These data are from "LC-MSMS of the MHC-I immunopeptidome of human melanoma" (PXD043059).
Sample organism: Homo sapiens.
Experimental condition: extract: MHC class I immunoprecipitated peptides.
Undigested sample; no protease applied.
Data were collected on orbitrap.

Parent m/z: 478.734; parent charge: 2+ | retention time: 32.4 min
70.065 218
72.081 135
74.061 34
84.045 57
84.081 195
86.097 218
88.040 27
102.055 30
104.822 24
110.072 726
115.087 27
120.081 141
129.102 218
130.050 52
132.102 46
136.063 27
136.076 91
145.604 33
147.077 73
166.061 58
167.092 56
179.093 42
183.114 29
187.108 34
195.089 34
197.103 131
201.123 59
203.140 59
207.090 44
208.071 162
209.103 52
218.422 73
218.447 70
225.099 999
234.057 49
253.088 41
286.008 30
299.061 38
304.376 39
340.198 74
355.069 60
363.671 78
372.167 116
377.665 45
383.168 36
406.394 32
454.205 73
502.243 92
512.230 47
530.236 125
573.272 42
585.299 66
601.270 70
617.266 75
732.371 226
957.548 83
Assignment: SHFASSHAL (prob. 0.99)
Mods: none
Molecular formula: C42H61N13O13
Intensity explained: 57%
Bonds covered: 6 of 8
Protein's organism: Homo sapiens
Precursor neutral mass: 955.453 Da
Order not fixed by the main ion series: S1-H2, A4-S5
Fragment assignments:
70.065 218 ?
72.081 135 ?
74.061 34 ?
84.045 57 ?
84.081 195 ?
86.097 218 imm L/I
88.040 27 ?
102.055 30 ?
104.822 24 ?
110.072 726 imm H
115.087 27 ?
120.081 141 imm F
129.102 218 ?
130.050 52 ?
132.102 46 y(1)
136.063 27 ?
136.076 91 ?
145.604 33 ?
147.077 73 ?
166.061 58 ?
167.092 56 ?
179.093 42 ?
183.114 29 ?
187.108 34 ?
195.089 34 ?
197.103 131 a(2)
201.123 59 ?
203.140 59 y(2)
207.090 44 b(2)-H2O
208.071 162 ?
209.103 52 internal-HA
218.422 73 ?
218.447 70 ?
225.099 999 b(2)
234.057 49 ?
253.088 41 ?
286.008 30 ?
299.061 38 ?
304.376 39 ?
340.198 74 y(3)
355.069 60 ?
363.671 78 ?
372.167 116 b(3)
377.665 45 b(7)++
383.168 36 internal-ASSH
406.394 32 ?
454.205 73 ?
502.243 92 a(5)
512.230 47 b(5)-H2O
530.236 125 b(5)
573.272 42 ?
585.299 66 y(6)
601.270 70 ?
617.266 75 b(6)
732.371 226 y(7)
957.548 83 ?